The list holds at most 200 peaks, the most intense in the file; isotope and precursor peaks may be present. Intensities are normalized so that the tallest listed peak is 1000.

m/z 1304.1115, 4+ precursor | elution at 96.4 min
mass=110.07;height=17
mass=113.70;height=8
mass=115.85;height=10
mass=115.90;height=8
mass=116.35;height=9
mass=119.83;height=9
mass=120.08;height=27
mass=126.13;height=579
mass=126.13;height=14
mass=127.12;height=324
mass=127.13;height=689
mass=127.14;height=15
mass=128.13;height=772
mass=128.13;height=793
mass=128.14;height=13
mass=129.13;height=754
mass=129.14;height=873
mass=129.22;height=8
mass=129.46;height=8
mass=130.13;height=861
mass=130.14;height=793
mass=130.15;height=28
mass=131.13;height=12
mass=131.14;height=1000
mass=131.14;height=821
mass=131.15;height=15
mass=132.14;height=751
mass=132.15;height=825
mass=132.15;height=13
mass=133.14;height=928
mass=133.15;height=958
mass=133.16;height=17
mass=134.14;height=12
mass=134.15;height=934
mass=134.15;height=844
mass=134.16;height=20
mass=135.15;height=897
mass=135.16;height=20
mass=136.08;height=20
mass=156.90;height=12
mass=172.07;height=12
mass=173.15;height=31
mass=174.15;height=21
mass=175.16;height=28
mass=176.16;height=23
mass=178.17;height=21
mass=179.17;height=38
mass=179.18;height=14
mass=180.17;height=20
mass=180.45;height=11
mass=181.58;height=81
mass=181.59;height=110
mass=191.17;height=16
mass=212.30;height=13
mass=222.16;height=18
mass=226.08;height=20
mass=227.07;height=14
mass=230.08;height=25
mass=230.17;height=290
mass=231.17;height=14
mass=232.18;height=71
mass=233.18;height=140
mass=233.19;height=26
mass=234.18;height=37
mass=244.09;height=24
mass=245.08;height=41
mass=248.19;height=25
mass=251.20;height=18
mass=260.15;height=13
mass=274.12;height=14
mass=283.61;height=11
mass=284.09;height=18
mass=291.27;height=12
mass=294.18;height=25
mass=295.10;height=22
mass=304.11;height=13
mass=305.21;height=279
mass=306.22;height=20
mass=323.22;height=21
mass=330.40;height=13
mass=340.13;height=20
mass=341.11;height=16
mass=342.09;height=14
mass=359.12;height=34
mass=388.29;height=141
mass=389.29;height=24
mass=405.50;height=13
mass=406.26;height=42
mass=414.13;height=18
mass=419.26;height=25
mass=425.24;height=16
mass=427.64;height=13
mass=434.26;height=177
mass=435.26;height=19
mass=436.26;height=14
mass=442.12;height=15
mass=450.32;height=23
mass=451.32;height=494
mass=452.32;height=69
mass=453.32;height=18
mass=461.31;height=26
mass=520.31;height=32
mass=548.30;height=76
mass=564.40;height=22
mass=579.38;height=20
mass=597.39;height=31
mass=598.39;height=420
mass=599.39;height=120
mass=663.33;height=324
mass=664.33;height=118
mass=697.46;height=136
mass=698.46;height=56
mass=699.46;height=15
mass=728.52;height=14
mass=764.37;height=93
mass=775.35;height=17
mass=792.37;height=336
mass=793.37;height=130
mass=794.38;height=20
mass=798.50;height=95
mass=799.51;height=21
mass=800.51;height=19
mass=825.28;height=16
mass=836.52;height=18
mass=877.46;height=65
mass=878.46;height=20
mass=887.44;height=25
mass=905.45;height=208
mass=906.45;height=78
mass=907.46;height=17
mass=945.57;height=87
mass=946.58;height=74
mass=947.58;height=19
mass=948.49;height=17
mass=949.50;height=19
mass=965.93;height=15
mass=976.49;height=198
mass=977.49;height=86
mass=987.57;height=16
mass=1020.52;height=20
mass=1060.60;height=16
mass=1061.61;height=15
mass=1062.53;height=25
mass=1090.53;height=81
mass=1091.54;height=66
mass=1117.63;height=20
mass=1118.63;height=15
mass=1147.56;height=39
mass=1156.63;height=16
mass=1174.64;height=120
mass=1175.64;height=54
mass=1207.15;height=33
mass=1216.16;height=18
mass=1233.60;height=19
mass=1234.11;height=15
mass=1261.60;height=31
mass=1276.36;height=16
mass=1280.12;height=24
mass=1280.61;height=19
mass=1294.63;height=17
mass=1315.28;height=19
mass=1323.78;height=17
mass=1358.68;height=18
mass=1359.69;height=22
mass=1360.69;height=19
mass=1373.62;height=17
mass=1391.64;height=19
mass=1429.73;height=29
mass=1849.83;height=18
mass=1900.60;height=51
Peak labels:
451.32	y1
598.39	y2
697.46	y3
798.50	y4
945.57	y5
1060.60	y6
1117.63	y7
1174.64	y8
434.26	b1
548.30	b2
663.33	b3
792.37	b4
905.45	b5
976.49	b6
1090.53	b7
1147.56	b8
1261.60	b9
1156.63	y8-H2O
1358.68	y10-H3PO4
1429.73	y11-H3PO4
775.35	b4-NH3
887.44	b5-H2O
1373.62	b10-NH3
406.26	a1
520.31	a2
764.37	a4
877.46	a5
1233.60	a9
172.07	NG internal
226.08	NE-H2O internal
227.07	DE-H2O internal
230.08	ND internal
244.09	NE internal
245.08	DE internal
341.11	NDE-H2O internal
359.12	NDE internal
120.08	F immonium
305.21	tag ion
126.13	tag reporter
126.13	tag reporter
127.12	tag reporter
127.13	tag reporter
127.14	tag reporter
128.13	tag reporter
128.13	tag reporter
128.14	tag reporter
129.13	tag reporter
129.14	tag reporter
130.13	tag reporter
130.14	tag reporter
130.15	tag reporter
131.13	tag reporter
131.14	tag reporter
131.14	tag reporter
131.15	tag reporter
132.14	tag reporter
132.15	tag reporter
132.15	tag reporter
133.14	tag reporter
133.15	tag reporter
133.16	tag reporter
134.14	tag reporter
134.15	tag reporter
134.15	tag reporter
134.16	tag reporter
135.15	tag reporter
135.16	tag reporter
306.22	tag ion 13C
435.26	b1 13C
452.32	y1 13C
453.32	y1 13C2
599.39	y2 13C
664.33	b3 13C
698.46	y3 13C
699.46	y3 13C2
793.37	b4 13C
794.38	b4 13C2
799.51	y4 13C
800.51	y4 13C2
878.46	a5 13C
906.45	b5 13C
907.46	b5 13C2
946.58	y5 13C
947.58	y5 13C2
977.49	b6 13C
1061.61	y6 13C
1091.54	b7 13C
1118.63	y7 13C
1175.64	y8 13C
1359.69	y10-H3PO4 13C
1360.69	y10-H3PO4 13C2
Match: [TMTpro]-ENDELANGNEENENDEVK[TMTpro]K[TMTpro]NDDEEAS[Phospho]DGGDFTVFK[TMTpro] (almost certain)
Formula: C191[13C]28H339N48[15N]8O87P
Share of listed intensity explained: 90%
Bonds covered: 17 of 34
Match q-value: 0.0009
From protein: Eukaryotic translation initiation factor 3 subunit A (PF3D7_1212700, Q8I5S6)
Residues: 1330-1364
Organism: Plasmodium falciparum
Measured neutral mass: 5212.417 Da

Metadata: Biological source: Plasmodium falciparum 3D7. Conditions of this sample: strain: 3D7; material: schizonts; treatment: compound 2 for 2 h then washout for 15 min; extract: phosphopeptides (SMOAC TiO2 and Fe-NTA), high pH reversed-phase fraction; tmt mix: PKG-GFP control, pkg T695A and pkg T695E lines (rapamycin treated), 3 biological x 2 technical replicates; fraction: 4. Protein digestion was performed with trypsin. Spectra were recorded on Orbitrap Eclipse using HCD fragmentation.